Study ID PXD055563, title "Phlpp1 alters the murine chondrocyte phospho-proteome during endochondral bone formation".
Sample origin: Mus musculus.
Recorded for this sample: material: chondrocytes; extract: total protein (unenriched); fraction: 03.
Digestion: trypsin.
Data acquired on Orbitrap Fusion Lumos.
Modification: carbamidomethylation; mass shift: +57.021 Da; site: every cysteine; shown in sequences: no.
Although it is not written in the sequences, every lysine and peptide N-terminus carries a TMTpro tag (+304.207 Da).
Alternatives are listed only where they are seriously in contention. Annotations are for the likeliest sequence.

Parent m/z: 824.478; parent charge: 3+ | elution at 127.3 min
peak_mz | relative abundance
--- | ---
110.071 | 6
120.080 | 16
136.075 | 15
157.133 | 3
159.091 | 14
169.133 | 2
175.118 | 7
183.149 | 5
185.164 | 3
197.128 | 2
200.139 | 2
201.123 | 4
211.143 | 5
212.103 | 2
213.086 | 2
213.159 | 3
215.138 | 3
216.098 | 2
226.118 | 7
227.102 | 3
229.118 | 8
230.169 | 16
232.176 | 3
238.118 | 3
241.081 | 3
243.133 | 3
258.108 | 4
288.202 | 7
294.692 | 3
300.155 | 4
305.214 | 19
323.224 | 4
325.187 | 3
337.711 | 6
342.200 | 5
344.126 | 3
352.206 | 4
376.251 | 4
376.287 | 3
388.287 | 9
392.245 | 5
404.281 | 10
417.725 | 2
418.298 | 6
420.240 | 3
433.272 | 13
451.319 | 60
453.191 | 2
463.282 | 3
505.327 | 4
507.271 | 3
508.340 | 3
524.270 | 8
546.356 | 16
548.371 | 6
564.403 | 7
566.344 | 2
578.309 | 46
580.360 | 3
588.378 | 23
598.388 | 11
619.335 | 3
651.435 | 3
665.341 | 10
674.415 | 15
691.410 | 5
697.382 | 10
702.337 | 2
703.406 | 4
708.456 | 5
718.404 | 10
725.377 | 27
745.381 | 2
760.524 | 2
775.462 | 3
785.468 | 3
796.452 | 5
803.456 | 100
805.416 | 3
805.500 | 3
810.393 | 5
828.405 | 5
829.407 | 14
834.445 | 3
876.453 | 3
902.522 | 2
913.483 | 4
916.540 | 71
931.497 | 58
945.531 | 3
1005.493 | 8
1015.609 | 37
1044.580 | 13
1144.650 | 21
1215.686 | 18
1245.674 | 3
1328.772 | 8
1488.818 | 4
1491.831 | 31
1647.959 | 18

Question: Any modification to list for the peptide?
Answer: Yes, deamidation on N14.

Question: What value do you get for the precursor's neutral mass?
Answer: 2470.412 Da. Working: subtract the proton mass 1.00728 from the m/z, then multiply by 3.

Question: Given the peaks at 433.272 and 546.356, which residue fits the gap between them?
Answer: Taking the difference yields 113.084, in agreement with leucine or isoleucine (L/I), residue mass 113.084.

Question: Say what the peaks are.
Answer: 803.456 (b4), 916.540 (b5), 451.319 (y1), 931.497 (y5), 1015.609 (b6), 588.378 (y2), 1144.650 (b7), 305.214 (intact tag), 1215.686 (b8), 546.356 (b2), 674.415 (b3), 1044.580 (y6), 433.272 (b1), 229.118 (int. VE), 1328.772 (b9), 110.071 (imm(H)), 211.143 (int. LP), 342.200 (int. ELV), 183.149 (int. LP-CO), 201.123 (int. VE-CO), 703.406 (y3), 352.206 (y3^2+), 258.108 (int. QE), 300.155 (int. VEA), 834.445 (y4), 215.138 (int. EL-CO), 344.126 (int. PMN(deam)), 294.692 (y2^2+), 775.462 (a4), 185.164 (int. LV-CO), 213.159 (int. LV), 243.133 (int. EL), 417.725 (y4^2+)

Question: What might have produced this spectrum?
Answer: QIQELVEAIVLPMN(deam)HK, almost certain, 99%

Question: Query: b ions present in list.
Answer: b1, b2, b3, b4, b5, b6, b7, b8 and b9.

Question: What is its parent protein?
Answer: 26S proteasome regulatory subunit 6A (Psmc3, O88685), residues 197 to 212.